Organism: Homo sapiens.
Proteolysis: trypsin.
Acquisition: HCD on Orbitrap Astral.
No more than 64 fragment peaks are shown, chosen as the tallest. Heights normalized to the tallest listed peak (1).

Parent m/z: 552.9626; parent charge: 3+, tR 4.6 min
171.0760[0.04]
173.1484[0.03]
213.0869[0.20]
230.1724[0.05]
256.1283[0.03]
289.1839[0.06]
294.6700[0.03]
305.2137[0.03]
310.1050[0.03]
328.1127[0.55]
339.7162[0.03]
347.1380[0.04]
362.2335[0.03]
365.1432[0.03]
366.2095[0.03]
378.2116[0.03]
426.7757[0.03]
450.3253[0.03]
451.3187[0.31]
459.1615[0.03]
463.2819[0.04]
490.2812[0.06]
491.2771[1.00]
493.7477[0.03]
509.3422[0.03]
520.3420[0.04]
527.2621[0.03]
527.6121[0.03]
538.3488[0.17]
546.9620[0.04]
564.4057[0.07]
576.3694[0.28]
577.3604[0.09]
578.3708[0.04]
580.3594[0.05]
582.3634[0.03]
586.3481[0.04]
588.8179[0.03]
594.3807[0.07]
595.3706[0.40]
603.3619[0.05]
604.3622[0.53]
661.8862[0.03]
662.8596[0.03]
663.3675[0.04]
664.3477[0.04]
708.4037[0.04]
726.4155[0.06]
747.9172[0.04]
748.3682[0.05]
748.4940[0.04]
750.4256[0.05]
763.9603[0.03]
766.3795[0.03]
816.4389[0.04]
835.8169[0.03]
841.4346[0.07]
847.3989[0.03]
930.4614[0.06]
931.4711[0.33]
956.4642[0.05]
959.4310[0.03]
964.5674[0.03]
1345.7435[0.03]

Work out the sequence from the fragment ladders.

With a charge of 3+, the precursor at m/z 552.9626 amounts to 1655.866 Da as a neutral molecule.

y ions in order from the C-terminus, measured from water plus a proton (19.018):
y1 451.3187: +432.3009 = K(+304.21)
y2 538.3488: +87.0301 = S
y3 595.3706: +57.0218 = G
y4 726.4155: +131.0449 = M
y5 841.4346: +115.0191 = D
y6 956.4642: +115.0296 = D
Going from the last y ion to the whole peptide (MH+): 700.41 = a gap, left open

The b-ion series, read from the N-terminus, with a start of 1.007 (one proton):
b1 362.2335: +361.2262 = G with the terminal +304.21
b2 491.2771: +129.0436 = E
b3 604.3622: +113.0851 = L/I
b5 816.4389: +212.0767 = a gap consistent with D + P
b6 931.4711: +115.0322 = D

Given the precursor mass, the b ion at 604.3622 and the y ion at 956.4642 break bonds that are 97.05 apart: P

The peptide comes out as [TMTpro]-GEIPDDMGSK[TMTpro], calculated mass 1655.869 Da. The steps do not tell L from I, so the letters chosen there are not shown by the ladders.

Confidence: 99%
What each peak is: b2 at 491.28, PDD internal at 328.11, b3 at 604.36, y3 at 595.37, b6 at 931.47, y1 at 451.32, a3 at 576.37, PD internal at 213.09, y2 at 538.35, y3-H2O at 577.36, y5 at 841.43, y4 at 726.42, y3-H2O^2 at 289.18, y6 at 956.46, y4-H2O at 708.40, prec-H2O^3 at 546.96, b3-H2O at 586.35, y2-H2O at 520.34, a2 at 463.28, b5 at 816.44, b1 at 362.23, whole tag at 305.21, y7^2 at 527.26